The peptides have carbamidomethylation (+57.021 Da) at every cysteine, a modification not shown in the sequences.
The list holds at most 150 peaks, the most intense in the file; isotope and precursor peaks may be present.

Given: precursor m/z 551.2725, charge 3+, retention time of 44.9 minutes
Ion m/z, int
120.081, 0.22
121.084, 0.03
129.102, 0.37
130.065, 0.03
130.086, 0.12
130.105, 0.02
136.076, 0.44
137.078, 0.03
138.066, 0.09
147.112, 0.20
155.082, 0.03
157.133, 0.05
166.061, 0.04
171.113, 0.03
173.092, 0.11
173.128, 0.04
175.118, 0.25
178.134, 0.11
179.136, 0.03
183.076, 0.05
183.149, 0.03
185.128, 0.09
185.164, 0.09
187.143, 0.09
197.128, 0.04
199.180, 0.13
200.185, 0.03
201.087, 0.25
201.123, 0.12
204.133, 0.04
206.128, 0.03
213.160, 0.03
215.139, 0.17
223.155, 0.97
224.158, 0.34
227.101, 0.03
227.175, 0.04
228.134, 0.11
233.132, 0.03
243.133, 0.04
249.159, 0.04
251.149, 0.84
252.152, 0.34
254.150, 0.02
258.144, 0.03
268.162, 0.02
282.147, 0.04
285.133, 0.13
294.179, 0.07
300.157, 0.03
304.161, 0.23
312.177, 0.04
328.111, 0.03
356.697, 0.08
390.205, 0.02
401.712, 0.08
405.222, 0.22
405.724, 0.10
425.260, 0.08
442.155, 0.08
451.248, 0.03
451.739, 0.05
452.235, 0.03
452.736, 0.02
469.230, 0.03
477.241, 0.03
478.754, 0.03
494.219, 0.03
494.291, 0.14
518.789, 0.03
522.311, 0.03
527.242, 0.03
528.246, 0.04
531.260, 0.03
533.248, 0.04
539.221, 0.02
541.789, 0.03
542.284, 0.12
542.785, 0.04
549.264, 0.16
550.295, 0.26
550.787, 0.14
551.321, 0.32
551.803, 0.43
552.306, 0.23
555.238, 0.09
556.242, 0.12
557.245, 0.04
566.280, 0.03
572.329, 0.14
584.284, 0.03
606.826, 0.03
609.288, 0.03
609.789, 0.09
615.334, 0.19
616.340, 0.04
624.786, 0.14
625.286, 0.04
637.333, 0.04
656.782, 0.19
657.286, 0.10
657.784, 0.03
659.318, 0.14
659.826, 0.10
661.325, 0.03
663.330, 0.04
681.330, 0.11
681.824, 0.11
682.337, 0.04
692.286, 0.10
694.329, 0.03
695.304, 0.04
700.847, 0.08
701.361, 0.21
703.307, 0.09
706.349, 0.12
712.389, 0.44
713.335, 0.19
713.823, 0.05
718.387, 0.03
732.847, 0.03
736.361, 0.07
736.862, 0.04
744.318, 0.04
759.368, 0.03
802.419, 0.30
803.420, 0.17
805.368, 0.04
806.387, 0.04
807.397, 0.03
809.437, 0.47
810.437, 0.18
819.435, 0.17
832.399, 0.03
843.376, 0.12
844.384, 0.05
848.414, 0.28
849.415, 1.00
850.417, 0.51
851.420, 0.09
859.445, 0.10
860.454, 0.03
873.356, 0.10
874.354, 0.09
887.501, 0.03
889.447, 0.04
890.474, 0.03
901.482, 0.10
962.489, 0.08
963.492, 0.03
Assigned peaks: 147.11 y1 +K | 615.33 y5 | 712.39 y6 +P | 356.70 y6 2+ | 809.44 y7 +P | 405.22 y7 2+ | 258.14 b2 +KE | 549.26 b4 +QY | 843.38 b6 +YM | 129.10 y1-H2O | 130.09 y1-NH3 | 130.07 y2-NH3 2+ | 531.26 b4-H2O | 695.30 b5-NH3 | 136.08 imm Y | 130.11 y1-H2O M+1 | 137.08 imm Y M+1 | 405.72 y7 2+ M+1 | 616.34 y5 M+1 | 810.44 y7 M+1 | 844.38 b6 M+1
Peptide matches:
1. KEQYYMPPPELEK [high, 90%]
Elemental formula: C76H114N16O23S
Bond coverage: 6 of 12
Protein match: Sodium/potassium-transporting ATPase subunit beta-2 (100120521, A0A7M7G561)
Order not fixed by the main ion series: K1-E2, Q3-Y4, Y5-M6, P9-E12

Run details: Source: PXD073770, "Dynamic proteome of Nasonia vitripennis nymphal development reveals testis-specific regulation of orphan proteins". The sample originates from Nasonia vitripennis. The proteins were cleaved with trypsin. Spectra from Q Exactive HF.